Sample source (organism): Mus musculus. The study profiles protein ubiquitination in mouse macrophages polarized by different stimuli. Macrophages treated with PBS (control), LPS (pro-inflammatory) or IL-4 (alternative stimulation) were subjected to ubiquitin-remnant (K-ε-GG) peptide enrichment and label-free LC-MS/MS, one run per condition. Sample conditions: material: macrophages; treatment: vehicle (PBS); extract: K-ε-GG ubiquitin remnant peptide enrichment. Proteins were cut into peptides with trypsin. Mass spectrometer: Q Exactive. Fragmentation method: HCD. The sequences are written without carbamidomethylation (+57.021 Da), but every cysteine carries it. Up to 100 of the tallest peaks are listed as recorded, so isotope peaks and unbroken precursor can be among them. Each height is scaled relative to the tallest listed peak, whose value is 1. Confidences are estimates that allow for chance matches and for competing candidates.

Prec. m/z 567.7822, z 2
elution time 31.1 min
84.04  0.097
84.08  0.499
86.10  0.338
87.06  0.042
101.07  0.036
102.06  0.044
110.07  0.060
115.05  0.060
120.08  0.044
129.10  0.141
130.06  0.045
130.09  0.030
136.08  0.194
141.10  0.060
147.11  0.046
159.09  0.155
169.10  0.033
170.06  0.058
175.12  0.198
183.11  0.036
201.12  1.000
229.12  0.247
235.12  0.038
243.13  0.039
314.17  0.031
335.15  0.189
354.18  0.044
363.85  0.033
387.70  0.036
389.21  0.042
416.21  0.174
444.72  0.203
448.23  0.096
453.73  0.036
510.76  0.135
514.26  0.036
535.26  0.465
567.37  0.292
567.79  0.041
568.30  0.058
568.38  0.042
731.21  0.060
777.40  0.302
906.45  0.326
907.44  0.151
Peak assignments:
* 175.12 = y1
* 335.15 = y2
* 448.23 = y3
* 535.26 = y4
* 777.40 = y5
* 389.21 = y5++
* 906.45 = y6
* 453.73 = y6++
* 229.12 = b2
* 444.72 = y6-H2O++
* 201.12 = a2
* 567.79 = p++
* 243.13 = int IE
* 84.04 = Imm-E-H2O
* 86.10 = Imm-L/I
* 102.06 = Imm-E
Suggested sequence: DIEK(+114.04)SICR (near certain)
Calculated mass: 1133.5499 Da
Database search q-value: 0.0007
Protein's organism: Mus musculus
Neutral mass: 1133.550 Da